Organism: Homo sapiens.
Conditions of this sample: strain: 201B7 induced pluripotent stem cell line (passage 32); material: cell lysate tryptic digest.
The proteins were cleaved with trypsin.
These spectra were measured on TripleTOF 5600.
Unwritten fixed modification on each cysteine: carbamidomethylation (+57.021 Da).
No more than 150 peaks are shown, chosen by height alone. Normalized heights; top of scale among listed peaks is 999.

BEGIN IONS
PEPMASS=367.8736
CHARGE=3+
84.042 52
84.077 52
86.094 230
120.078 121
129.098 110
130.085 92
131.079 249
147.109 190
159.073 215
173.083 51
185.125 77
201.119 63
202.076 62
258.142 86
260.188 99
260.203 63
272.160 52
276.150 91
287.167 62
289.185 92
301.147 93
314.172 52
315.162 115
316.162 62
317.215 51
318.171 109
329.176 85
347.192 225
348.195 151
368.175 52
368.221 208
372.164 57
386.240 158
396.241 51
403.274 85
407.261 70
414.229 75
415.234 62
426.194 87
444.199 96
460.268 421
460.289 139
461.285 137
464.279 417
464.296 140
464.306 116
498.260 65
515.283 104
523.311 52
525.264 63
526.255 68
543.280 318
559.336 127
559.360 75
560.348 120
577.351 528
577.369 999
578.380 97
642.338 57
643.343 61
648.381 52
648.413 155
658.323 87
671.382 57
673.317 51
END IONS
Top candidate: VSGGLEVLAEK
Match probability: 0.99
Modifications: none; Elemental formula: C48H84N12O17; Calculated monoisotopic mass: 1100.6077 Da; Explained intensity: 27%; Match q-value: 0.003; Residues the ladder does not order: V1-G4
Interpreted peaks: 84.042 Imm-E-H2O, 86.094 Imm-L/I, 130.085 y1-NH3, 147.109 y1, 258.142 y2-H2O, 276.150 y2, 301.147 b4, 315.162 SGGL internal, 329.176 y3-H2O, 347.192 y3, 414.229 b5, 460.268 y4, 525.264 b6-H2O, 543.280 b6, 559.336 y5, 642.338 b7